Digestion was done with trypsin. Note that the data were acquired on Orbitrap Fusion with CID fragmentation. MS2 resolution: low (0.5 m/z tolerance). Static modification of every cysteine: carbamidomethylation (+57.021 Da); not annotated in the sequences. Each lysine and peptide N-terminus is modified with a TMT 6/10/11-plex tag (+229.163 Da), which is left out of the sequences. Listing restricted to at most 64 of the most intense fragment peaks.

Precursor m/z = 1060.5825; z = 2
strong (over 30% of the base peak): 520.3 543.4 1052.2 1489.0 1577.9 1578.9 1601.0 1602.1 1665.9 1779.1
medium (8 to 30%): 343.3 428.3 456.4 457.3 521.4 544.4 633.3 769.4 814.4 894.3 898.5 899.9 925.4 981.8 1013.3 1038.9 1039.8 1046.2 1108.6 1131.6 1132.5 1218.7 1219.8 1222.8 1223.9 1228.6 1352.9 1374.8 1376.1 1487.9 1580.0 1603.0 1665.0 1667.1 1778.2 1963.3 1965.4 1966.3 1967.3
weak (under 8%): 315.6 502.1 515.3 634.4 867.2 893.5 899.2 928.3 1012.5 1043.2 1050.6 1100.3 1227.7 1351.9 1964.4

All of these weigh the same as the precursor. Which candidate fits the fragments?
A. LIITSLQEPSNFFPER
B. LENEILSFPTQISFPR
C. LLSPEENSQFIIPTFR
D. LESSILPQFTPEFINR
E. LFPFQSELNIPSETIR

The answer is C, LLSPEENSQFIIPTFR.

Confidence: 99%
Explained peaks:
315.6: a1
343.3: b1
428.3: a2
456.4: b2
515.3: a3
520.3: y4
521.4: y4 isotope
543.4: b3
544.4: b3 isotope
633.3: y5
634.4: y5 isotope
769.4: b5
893.5: y7
898.5: b6
1012.5: b7
1108.6: y9
1222.8: y10
1227.7: b9
1351.9: y11
1374.8: b10
1487.9: b11
1577.9: y13
1601.0: b12
1665.0: y14
1778.2: y15